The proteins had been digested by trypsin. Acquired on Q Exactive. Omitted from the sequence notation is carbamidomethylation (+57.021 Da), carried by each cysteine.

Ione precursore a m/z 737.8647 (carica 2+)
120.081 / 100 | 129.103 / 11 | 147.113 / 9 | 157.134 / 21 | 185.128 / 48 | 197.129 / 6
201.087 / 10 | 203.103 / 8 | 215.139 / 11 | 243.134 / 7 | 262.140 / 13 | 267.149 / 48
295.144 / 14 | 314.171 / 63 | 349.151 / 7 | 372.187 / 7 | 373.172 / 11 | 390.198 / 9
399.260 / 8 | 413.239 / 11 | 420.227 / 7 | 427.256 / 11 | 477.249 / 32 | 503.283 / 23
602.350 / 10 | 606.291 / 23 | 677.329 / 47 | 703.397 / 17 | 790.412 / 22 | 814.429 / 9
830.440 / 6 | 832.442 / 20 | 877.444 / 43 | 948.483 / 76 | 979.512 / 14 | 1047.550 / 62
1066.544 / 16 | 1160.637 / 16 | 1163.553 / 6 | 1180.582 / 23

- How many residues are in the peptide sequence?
  Peptide length = 12 residues.

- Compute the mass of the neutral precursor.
  1473.715 Da, found by subtracting 1.00728 from the m/z and multiplying the difference by 2.

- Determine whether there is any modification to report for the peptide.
  No, none.

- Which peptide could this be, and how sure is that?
  FFNSFETVLQDK 0.99

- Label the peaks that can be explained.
  m/z 120.08: immonium F
m/z 267.15: a2+
m/z 503.28: y4+
m/z 1180.58: y10+
m/z 832.44: y7+
m/z 703.40: y6+
m/z 1066.54: y9+
m/z 979.51: y8+
m/z 295.14: b2+
m/z 262.14: y2+
m/z 129.10: y1-H2O+
m/z 373.17: y3-NH3+
m/z 602.35: y5+
m/z 147.11: y1+
m/z 814.43: y7-H2O+
m/z 390.20: y3+
m/z 349.15: FNS internal
m/z 372.19: y3-H2O+
m/z 1163.55: y10-NH3+
Likely also present: LAEIVASIAEGCLK, charge 2, m/z 737.40; its peaks: b2+ 185.13, b3+ 314.17, y3+ 420.23, b4+ 427.26, y4+ 477.25, y5+ 606.29, y6+ 677.33, y7+ 790.41, y8+ 877.44, y9+ 948.48, y10+ 1047.55, y11+ 1160.64